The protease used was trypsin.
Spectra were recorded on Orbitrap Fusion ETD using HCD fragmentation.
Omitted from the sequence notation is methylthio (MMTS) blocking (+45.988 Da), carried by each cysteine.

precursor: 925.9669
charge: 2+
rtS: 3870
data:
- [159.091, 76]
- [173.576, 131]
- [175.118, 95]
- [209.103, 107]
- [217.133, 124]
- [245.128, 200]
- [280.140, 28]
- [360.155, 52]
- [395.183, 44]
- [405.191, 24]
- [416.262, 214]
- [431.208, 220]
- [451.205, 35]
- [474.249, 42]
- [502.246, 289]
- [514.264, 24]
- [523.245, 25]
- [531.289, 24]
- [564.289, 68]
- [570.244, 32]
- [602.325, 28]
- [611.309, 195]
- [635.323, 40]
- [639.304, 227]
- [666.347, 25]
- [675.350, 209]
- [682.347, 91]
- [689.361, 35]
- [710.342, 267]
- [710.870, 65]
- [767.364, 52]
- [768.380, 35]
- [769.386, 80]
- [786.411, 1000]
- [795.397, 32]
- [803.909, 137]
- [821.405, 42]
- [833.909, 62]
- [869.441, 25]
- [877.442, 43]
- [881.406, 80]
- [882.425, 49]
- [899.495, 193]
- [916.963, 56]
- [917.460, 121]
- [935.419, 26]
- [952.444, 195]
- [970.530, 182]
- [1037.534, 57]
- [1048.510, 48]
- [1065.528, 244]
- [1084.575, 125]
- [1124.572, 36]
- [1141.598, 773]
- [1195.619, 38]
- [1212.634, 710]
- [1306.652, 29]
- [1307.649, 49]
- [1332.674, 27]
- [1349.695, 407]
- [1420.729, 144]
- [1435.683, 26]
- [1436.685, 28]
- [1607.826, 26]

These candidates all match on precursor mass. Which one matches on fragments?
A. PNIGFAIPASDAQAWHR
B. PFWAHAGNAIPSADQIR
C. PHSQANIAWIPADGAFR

B

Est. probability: 99%
Explained peaks: imm(W) (159.091) | y1 (175.118) | AH internal (209.103) | a2 (217.133) | b2 (245.128) | AHA internal (280.140) | WAH internal (395.183) | FWA internal (405.191) | y3 (416.262) | b3 (431.208) | a4 (474.249) | b4 (502.246) | y4-NH3 (514.264) | y4 (531.289) | y5 (602.325) | a5 (611.309) | b5 (639.304) | y13-H2O²⁺ (666.347) | y13²⁺ (675.350) | a6 (682.347) | y6 (689.361) | b6 (710.342) | y14²⁺ (710.870) | b7 (767.364) | y7-NH3 (769.386) | y7 (786.411) | y15-NH3²⁺ (795.397) | y15²⁺ (803.909) | y16²⁺ (877.442) | b8 (881.406) | y8 (899.495) | parent-H2O²⁺ (916.963) | parent-NH3²⁺ (917.460) | b9-NH3 (935.419) | b9 (952.444) | y9 (970.530) | a10 (1037.534) | b10-NH3 (1048.510) | b10 (1065.528) | y10 (1084.575) | y11-NH3 (1124.572) | y11 (1141.598) | y12 (1212.634) | y13-NH3 (1332.674) | y13 (1349.695) | y14 (1420.729) | b14 (1435.683) | b14 M+1 (1436.685)